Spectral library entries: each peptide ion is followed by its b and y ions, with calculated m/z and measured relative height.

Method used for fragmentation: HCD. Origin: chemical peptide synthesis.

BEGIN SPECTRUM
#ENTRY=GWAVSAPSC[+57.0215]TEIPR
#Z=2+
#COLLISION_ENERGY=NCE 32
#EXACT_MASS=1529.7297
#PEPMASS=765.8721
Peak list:
mass=175.119;height=1 [y1],mass=244.108;height=30 [b2]
mass=272.172;height=10 [y2],mass=315.145;height=42 [b3]
mass=385.256;height=4 [y3],mass=414.214;height=3 [b4]
mass=480.234;height=11 [y8^2],mass=501.246;height=3 [b5]
mass=514.298;height=1 [y4],mass=515.753;height=3 [y9^2]
mass=572.283;height=5 [b6],mass=615.346;height=2 [y5]
mass=775.377;height=2 [y6],mass=862.409;height=4 [y7]
mass=959.461;height=100 [y8],mass=1030.499;height=24 [y9]
mass=1117.531;height=66 [y10],mass=1216.599;height=13 [y11]
mass=1287.636;height=6 [y12]
END SPECTRUM

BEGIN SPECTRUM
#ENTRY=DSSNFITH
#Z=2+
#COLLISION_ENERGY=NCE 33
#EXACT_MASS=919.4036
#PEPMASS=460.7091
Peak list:
mass=156.077;height=84 [y1],mass=203.066;height=20 [b2]
mass=257.124;height=100 [y2],mass=370.208;height=28 [y3]
mass=517.277;height=28 [y4],mass=551.210;height=3 [b5]
mass=631.320;height=15 [y5],mass=718.352;height=20 [y6]
END SPECTRUM

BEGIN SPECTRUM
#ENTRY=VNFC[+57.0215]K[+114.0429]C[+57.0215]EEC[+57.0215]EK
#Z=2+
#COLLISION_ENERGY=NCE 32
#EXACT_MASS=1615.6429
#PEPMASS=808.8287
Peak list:
mass=147.113;height=11 [y1],mass=214.119;height=83 [b2]
mass=276.155;height=9 [y2],mass=361.187;height=24 [b3]
mass=436.186;height=36 [y3],mass=565.229;height=35 [y4]
mass=628.739;height=27 [y8^2],mass=694.271;height=31 [y5]
mass=702.273;height=44 [y9^2],mass=854.302;height=100 [y6]
mass=1096.440;height=71 [y7],mass=1256.470;height=57 [y8]
mass=1403.539;height=36 [y9]
END SPECTRUM

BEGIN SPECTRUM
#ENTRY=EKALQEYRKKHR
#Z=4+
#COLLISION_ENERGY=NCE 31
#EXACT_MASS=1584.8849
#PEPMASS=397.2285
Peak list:
mass=156.593;height=8 [y2^2],mass=175.119;height=45 [y1]
mass=220.640;height=2 [y3^2],mass=258.145;height=2 [b2]
mass=284.688;height=1 [y4^2],mass=296.516;height=33 [y6^3]
mass=312.178;height=29 [y2],mass=329.182;height=4 [b3]
mass=339.530;height=2 [y7^3],mass=362.738;height=7 [y5^2]
mass=382.216;height=6 [y8^3],mass=419.911;height=18 [y9^3]
mass=440.273;height=6 [y3],mass=443.590;height=20 [y10^3]
mass=444.270;height=70 [y6^2],mass=471.265;height=1 [b11^3]
mass=486.288;height=6 [y11^3],mass=508.791;height=100 [y7^2]
mass=568.368;height=5 [y4],mass=572.820;height=90 [y8^2]
mass=573.817;height=17 [b9^2],mass=629.362;height=19 [y9^2]
mass=664.881;height=7 [y10^2]
END SPECTRUM

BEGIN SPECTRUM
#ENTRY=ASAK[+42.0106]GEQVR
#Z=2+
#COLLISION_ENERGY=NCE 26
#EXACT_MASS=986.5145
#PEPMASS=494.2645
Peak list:
mass=159.076;height=9 [b2],mass=175.119;height=6 [y1]
mass=230.114;height=2 [b3],mass=274.187;height=6 [y2]
mass=379.711;height=30 [y6^2],mass=400.219;height=13 [b4]
mass=402.246;height=8 [y3],mass=415.230;height=41 [y7^2]
mass=457.241;height=1 [b5],mass=458.746;height=14 [y8^2]
mass=531.289;height=8 [y4],mass=588.310;height=100 [y5]
mass=758.416;height=25 [y6],mass=813.410;height=1 [b8]
mass=829.453;height=17 [y7],mass=916.485;height=1 [y8]
END SPECTRUM

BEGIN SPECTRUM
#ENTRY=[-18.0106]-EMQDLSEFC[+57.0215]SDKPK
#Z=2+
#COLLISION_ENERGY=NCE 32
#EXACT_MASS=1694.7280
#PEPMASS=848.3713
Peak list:
mass=147.113;height=5 [y1],mass=243.080;height=20 [b2]
mass=244.166;height=39 [y2],mass=371.138;height=59 [b3]
mass=372.261;height=24 [y3],mass=486.165;height=100 [b4]
mass=487.287;height=5 [y4],mass=549.250;height=4 [y9^2]
mass=574.320;height=13 [y5],mass=599.249;height=14 [b5]
mass=605.792;height=6 [y10^2],mass=663.306;height=2 [y11^2]
mass=686.281;height=5 [b6],mass=734.350;height=18 [y6]
mass=881.419;height=23 [y7],mass=1010.461;height=16 [y8]
mass=1097.493;height=41 [y9],mass=1210.577;height=7 [y10]
mass=1325.604;height=7 [y11]
END SPECTRUM

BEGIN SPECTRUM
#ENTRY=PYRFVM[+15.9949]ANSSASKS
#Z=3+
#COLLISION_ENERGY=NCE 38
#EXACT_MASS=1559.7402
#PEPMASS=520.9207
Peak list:
mass=106.050;height=16 [y1],mass=209.116;height=6 [b3^2]
mass=234.145;height=62 [y2],mass=240.127;height=1 [y5^2]
mass=261.123;height=12 [b2],mass=282.650;height=18 [b4^2]
mass=321.177;height=42 [y3],mass=332.184;height=49 [b5^2]
mass=392.214;height=32 [y4],mass=405.702;height=100 [b6^2]
mass=417.224;height=44 [b3],mass=441.221;height=21 [b7^2]
mass=479.246;height=30 [y5],mass=498.242;height=31 [b8^2]
mass=541.758;height=12 [b9^2],mass=564.293;height=34 [b4]
mass=566.278;height=39 [y6],mass=585.274;height=3 [b10^2]
mass=663.361;height=71 [b5],mass=732.351;height=5 [y13^2]
mass=751.358;height=13 [y8],mass=810.397;height=34 [b6]
mass=881.434;height=19 [b7],mass=995.477;height=12 [b8]
mass=1144.530;height=3 [y11]
END SPECTRUM

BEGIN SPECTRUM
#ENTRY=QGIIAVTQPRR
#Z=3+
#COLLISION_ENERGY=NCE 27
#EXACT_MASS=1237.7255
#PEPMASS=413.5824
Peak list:
mass=175.119;height=4 [y1],mass=186.087;height=3 [b2]
mass=299.171;height=4 [b3],mass=329.193;height=7 [y5^2]
mass=378.727;height=25 [y6^2],mass=414.246;height=100 [y7^2]
mass=428.273;height=3 [y3],mass=470.788;height=49 [y8^2]
mass=527.330;height=16 [y9^2],mass=532.814;height=1 [b10^2]
mass=555.841;height=14 [y10^2],mass=556.331;height=8 [y4]
mass=657.379;height=2 [y5]
END SPECTRUM

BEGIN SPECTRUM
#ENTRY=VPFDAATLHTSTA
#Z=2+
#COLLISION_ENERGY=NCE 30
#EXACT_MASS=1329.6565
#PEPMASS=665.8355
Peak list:
mass=191.103;height=9 [y2],mass=197.128;height=31 [b2]
mass=344.197;height=7 [b3],mass=379.182;height=5 [y4]
mass=459.224;height=9 [b4],mass=476.748;height=15 [b9^2]
mass=516.241;height=24 [y5],mass=527.272;height=16 [b10^2]
mass=530.261;height=7 [b5],mass=570.788;height=4 [b11^2]
mass=616.301;height=100 [y12^2],mass=629.325;height=9 [y6]
mass=730.373;height=17 [y7],mass=801.410;height=25 [y8]
mass=872.447;height=17 [y9],mass=952.489;height=5 [b9]
mass=987.474;height=34 [y10],mass=1134.543;height=33 [y11]
mass=1231.595;height=8 [y12]
END SPECTRUM

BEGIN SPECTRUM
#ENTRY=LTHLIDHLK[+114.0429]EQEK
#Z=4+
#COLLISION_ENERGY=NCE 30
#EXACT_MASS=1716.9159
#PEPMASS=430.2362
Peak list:
mass=147.113;height=51 [y1],mass=176.603;height=4 [b3^2]
mass=215.139;height=17 [b2],mass=276.155;height=14 [y2]
mass=352.198;height=44 [b3],mass=404.214;height=11 [y3]
mass=415.730;height=13 [b7^2],mass=444.743;height=12 [y6^2]
mass=456.249;height=24 [y10^3],mass=465.282;height=9 [b4]
mass=472.272;height=11 [b8^2],mass=501.935;height=65 [y11^3]
mass=513.272;height=20 [y7^2],mass=533.257;height=30 [y4]
mass=535.618;height=81 [y12^3],mass=570.786;height=30 [y8^2]
mass=627.328;height=44 [y9^2],mass=683.870;height=100 [y10^2]
mass=693.393;height=14 [b6],mass=752.399;height=6 [y11^2]
mass=775.394;height=37 [y5],mass=888.479;height=21 [y6]
mass=1140.564;height=8 [y8]
END SPECTRUM

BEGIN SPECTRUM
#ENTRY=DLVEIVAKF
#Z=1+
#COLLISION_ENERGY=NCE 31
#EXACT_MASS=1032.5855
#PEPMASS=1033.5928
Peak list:
mass=229.118;height=36 [b2],mass=294.181;height=13 [y2]
mass=328.187;height=36 [b3],mass=365.218;height=11 [y3]
mass=457.229;height=100 [b4],mass=464.287;height=15 [y4]
mass=570.313;height=54 [b5],mass=577.371;height=6 [y5]
mass=669.382;height=19 [b6],mass=706.413;height=5 [y6]
mass=740.419;height=7 [b7],mass=805.482;height=2 [y7]
END SPECTRUM